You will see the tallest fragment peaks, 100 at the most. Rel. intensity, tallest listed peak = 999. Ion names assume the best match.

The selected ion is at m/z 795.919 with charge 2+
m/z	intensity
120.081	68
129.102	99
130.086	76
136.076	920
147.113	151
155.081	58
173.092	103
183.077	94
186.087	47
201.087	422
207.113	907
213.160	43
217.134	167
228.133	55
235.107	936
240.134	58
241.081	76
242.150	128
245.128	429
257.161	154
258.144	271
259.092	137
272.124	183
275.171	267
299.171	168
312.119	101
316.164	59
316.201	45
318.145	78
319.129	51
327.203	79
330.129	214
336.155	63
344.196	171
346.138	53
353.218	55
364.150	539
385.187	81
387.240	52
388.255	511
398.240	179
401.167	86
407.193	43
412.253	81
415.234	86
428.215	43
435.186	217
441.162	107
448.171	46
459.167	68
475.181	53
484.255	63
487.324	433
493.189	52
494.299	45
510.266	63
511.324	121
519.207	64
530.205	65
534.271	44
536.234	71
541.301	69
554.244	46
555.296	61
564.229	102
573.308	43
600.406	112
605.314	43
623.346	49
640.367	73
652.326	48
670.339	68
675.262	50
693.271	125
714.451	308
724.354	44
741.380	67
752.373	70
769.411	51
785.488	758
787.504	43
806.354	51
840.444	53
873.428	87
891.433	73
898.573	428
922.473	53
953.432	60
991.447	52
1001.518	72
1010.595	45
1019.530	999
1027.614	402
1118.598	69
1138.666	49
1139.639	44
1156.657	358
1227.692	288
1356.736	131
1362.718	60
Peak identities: 147.113 -> y1 | 275.171 -> y2 | 388.255 -> y3 | 487.324 -> y4 | 600.406 -> y5 | 714.451 -> y6 | 785.488 -> y7 | 898.573 -> y8 | 1027.614 -> y9 | 1156.657 -> y10 | 1227.692 -> y11 | 1356.736 -> y12 | 235.107 -> b2 | 364.150 -> b3 | 435.186 -> b4 | 564.229 -> b5 | 693.271 -> b6 | 806.354 -> b7 | 129.102 -> y1-H2O | 130.086 -> y1-NH3 | 257.161 -> y2-H2O | 258.144 -> y2-NH3 | 1010.595 -> y9-NH3 | 1139.639 -> y10-NH3 | 346.138 -> b3-H2O | 675.262 -> b6-H2O | 207.113 -> a2 | 336.155 -> a3 | 407.193 -> a4 | 536.234 -> a5 | 173.092 -> int(AE-CO) | 183.077 -> int(AE-H2O) | 186.087 -> int(AN) | 201.087 -> int(AE) | 213.160 -> int(IV) | 228.133 -> int(NI) | 241.081 -> int(EE-H2O) | 242.150 -> int(IQ) | 259.092 -> int(EE) | 272.124 -> int(AEA) | 299.171 -> int(IAN) | 312.119 -> int(EAE-H2O) | 327.203 -> int(NIV) | 330.129 -> int(EAE) | 398.240 -> int(ANIV) | 401.167 -> int(AEAE) | 412.253 -> int(IANI) | 428.215 -> int(EIAN) | 136.076 -> immonium Y
Shortlist: {"YAEAEEIANIVIQK": 0.99}
Monoisotopic mass: 1589.8301 Da; Matched intensity: 71%; Bond coverage: 12 of 13; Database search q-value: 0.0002; Protein: TPR domain protein (PBR_1107, D8E017)

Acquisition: The sample was obtained from Segatella baroniae B14. The peptides come from proteins digested with trypsin. Note that the data were acquired on Q Exactive HF with HCD fragmentation.